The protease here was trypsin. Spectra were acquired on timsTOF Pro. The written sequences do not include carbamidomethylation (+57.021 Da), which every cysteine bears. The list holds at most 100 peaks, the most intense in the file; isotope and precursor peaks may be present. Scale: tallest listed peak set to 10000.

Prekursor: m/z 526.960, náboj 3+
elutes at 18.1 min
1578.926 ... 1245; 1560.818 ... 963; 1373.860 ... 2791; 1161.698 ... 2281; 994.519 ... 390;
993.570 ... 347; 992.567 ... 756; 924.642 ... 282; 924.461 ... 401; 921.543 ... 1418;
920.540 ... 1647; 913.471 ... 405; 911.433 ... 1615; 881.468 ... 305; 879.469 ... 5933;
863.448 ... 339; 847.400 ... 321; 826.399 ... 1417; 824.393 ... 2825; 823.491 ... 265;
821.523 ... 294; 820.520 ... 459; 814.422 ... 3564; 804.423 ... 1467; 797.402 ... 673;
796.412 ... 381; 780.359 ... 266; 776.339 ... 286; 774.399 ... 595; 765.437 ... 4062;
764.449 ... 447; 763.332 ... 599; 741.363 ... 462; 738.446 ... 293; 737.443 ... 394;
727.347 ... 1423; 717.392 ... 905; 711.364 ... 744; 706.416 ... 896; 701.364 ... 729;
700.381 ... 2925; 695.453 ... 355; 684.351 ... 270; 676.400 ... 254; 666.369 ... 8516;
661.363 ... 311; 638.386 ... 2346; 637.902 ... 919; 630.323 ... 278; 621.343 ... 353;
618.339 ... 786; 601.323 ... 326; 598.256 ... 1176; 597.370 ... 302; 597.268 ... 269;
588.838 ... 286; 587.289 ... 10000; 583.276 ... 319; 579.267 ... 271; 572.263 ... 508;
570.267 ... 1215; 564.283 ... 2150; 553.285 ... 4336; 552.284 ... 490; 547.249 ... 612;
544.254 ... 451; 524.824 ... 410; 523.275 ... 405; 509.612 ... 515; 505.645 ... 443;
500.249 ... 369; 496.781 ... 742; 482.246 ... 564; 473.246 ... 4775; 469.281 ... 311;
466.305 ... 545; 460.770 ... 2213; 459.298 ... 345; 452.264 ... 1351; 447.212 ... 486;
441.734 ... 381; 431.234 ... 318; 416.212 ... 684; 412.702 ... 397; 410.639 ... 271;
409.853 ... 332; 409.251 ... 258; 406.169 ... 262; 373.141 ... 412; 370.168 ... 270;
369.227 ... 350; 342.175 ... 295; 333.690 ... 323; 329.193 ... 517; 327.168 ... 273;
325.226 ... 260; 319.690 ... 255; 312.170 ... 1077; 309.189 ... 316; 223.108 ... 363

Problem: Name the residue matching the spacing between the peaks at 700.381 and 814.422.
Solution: A difference of 114.041 is observed; it matches asparagine (N), residue mass 114.043.

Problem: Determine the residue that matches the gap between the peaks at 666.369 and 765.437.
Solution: The observed gap, 99.068, agrees with the residue mass of valine (V), 99.068.

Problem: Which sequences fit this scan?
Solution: RHTSALVNINGSPGR
Chance of being right: 0.90

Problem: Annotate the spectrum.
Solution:
- y(3)-NH3, 312.170
- y(3), 329.193
- b(6)++, 333.690
- y(7)-NH3++, 342.175
- b(8)-H2O++, 431.234
- y(5), 473.246
- b(4), 482.246
- b(9)++, 496.781
- b(5), 553.285
- y(6)-NH3, 570.267
- y(6), 587.289
- b(6), 666.369
- y(7), 700.381
- a(7), 737.443
- a(7) M+1, 738.446
- b(7), 765.437
- y(8)-H2O, 796.412
- y(8)-NH3, 797.402
- y(8), 814.422
- b(8), 879.469
- y(9), 913.471
- b(9), 992.567
- b(9) M+1, 993.570

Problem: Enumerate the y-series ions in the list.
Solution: y3, y5, y6, y7, y8 and y9.

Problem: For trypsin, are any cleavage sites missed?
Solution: 1, on the C-terminal side of R1.

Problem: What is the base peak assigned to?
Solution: The m/z 587.289 peak is y(6), meaning the last 6 residues (NGSPGR), charge 1+.